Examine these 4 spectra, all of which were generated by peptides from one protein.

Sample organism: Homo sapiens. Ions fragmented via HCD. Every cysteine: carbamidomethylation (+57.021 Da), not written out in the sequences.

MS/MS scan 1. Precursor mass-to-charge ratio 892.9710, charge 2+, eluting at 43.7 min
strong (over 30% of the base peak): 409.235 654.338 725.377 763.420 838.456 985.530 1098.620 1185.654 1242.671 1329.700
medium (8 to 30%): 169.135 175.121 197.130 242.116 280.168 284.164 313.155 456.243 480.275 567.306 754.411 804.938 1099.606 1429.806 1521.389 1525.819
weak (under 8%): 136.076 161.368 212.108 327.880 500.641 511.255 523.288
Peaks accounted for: [(169.135, "int(PV-28)"), (175.121, "y1"), (197.130, "int(PV)"), (242.116, "b3-18"), (284.164, "int(PVS)"), (409.235, "y3"), (456.243, "b5"), (480.275, "y4"), (567.306, "y5"), (654.338, "y6"), (725.377, "y7"), (754.411, "y15-18^2"), (763.420, "y15^2"), (804.938, "y16-18^2"), (838.456, "y8"), (985.530, "y9"), (1098.620, "y10"), (1185.654, "y11"), (1242.671, "y12"), (1329.700, "y13"), (1525.819, "y15")]
Possible sequences: {"ASTPVSGSLFLASSAPHR": "secure, 99%"}

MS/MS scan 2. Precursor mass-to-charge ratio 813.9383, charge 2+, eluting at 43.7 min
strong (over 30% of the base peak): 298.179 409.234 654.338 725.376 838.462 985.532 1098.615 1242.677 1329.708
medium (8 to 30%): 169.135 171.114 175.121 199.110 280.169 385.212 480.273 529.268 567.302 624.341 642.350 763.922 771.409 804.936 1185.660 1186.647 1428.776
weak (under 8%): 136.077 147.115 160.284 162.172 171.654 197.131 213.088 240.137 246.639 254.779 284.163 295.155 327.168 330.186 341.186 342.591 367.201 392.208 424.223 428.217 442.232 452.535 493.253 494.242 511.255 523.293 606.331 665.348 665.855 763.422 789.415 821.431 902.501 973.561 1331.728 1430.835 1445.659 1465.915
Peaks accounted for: [(169.135, "int(PV-28)"), (171.114, "a2"), (175.121, "y1"), (197.131, "int(PV)"), (199.110, "b2"), (280.169, "b3-18"), (284.163, "int(PVS)"), (295.155, "y2-17"), (298.179, "b3"), (341.186, "int(PVSG)"), (367.201, "b4-18"), (385.212, "b4"), (392.208, "y3-17"), (409.234, "y3"), (424.223, "b5-18"), (428.217, "int(PVSGS)"), (442.232, "b5"), (480.273, "y4"), (511.255, "b6-18"), (529.268, "b6"), (567.302, "y5"), (624.341, "b7-18"), (642.350, "b7"), (654.338, "y6"), (665.348, "y13^2"), (665.855, "y13^2+i"), (725.376, "y7"), (763.422, "y15^2"), (771.409, "b8-18"), (789.415, "b8"), (804.936, "prec-18^2"), (821.431, "y8-17"), (838.462, "y8"), (902.501, "b9"), (985.532, "y9"), (1098.615, "y10"), (1185.660, "y11"), (1242.677, "y12"), (1329.708, "y13"), (1428.776, "y14")]
Possible sequences: {"TPVSGSLFLASSAPHR": "secure, 99%"}

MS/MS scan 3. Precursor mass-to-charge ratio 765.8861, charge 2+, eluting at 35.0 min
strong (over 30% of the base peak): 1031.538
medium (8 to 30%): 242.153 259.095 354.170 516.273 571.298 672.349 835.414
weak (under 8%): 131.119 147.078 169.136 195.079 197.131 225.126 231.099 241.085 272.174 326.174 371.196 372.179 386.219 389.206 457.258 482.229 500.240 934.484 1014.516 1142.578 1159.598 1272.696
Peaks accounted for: [(169.136, "int(PV-28)"), (197.131, "int(PV)"), (231.099, "a2"), (241.085, "b2-18"), (242.153, "int(LQ)"), (259.095, "b2"), (272.174, "y2"), (354.170, "b3-18"), (371.196, "int(ELQ)"), (372.179, "b3"), (386.219, "y3"), (457.258, "y4"), (482.229, "b4-18"), (500.240, "b4"), (516.273, "y9^2"), (571.298, "y5"), (672.349, "y6"), (835.414, "y7"), (934.484, "y8"), (1014.516, "y9-17"), (1031.538, "y9"), (1142.578, "y10-17"), (1159.598, "y10")]
Possible sequences: {"EELQPVYTNANPR": "secure, 99%"}

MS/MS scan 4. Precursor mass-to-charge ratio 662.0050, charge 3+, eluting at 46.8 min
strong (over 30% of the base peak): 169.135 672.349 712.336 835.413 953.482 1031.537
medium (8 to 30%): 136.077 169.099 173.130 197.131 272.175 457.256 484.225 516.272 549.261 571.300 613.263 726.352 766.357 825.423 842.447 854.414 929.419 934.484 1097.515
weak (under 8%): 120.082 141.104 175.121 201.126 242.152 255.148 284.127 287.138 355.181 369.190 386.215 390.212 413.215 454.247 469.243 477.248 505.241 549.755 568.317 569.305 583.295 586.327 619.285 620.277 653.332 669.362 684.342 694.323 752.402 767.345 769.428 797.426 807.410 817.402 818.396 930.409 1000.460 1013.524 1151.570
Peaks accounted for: [(136.077, "Imm-Y"), (141.104, "int(PA-28)"), (169.099, "int(PA)"), (169.135, "a2"), (175.121, "y1"), (197.131, "b2"), (242.152, "int(LQ)"), (255.148, "y2-17"), (272.175, "y2"), (287.138, "int(TNA)"), (355.181, "int(PAW)"), (369.190, "y3-17"), (386.215, "y3"), (454.247, "b4"), (457.256, "y4"), (484.225, "int(PAWE)"), (516.272, "y9^2"), (571.300, "y5"), (583.295, "b5"), (613.263, "int(PAWEE)"), (672.349, "y6"), (684.342, "a6"), (694.323, "b6-18"), (712.336, "b6"), (726.352, "int(PAWEEL)"), (797.426, "a7"), (807.410, "b7-18"), (817.402, "y7-18"), (825.423, "b7"), (835.413, "y7"), (934.484, "y8"), (953.482, "b8"), (1013.524, "y9-18"), (1031.537, "y9")]
Possible sequences: {"VPAWEELQPVYTNANPR": "secure, 99%"}

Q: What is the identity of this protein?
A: Fc receptor-like protein 5 (FCRL5, Q96RD9).

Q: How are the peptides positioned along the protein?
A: VPAWEELQPVYTNANPR (902-918), EELQPVYTNANPR (906-918), ASTPVSGSLFLASSAPHR (960-977), TPVSGSLFLASSAPHR (962-977).

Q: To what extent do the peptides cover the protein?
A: Coverage = 35/977 residues = 4%.